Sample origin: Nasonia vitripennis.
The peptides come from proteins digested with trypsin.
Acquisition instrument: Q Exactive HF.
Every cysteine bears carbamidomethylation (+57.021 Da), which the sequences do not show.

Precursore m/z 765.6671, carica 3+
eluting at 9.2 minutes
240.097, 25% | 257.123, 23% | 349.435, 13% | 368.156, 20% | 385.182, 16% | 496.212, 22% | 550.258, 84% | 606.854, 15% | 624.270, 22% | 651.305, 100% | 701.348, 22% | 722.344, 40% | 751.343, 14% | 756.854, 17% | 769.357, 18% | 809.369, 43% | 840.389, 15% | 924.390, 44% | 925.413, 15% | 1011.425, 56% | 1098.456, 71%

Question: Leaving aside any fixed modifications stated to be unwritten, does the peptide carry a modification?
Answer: The answer is no.

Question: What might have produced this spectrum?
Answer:
1) QQQQQQAGGNESSDSATGGSSSR [0.99]

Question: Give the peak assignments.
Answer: 240.097 is b2-NH3 | 257.123 is b2 | 368.156 is b3-NH3 | 385.182 is b3 | 496.212 is b4-NH3 | 550.258 is y6 | 624.270 is b5-NH3 | 651.305 is y7 | 722.344 is y8 | 751.343 is b6-H2O | 769.357 is b6 | 809.369 is y9 | 840.389 is b7 | 924.390 is y10 | 1011.425 is y11 | 1098.456 is y12

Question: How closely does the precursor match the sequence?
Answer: Against the calculated m/z of 765.6658, the error is +1.7 ppm.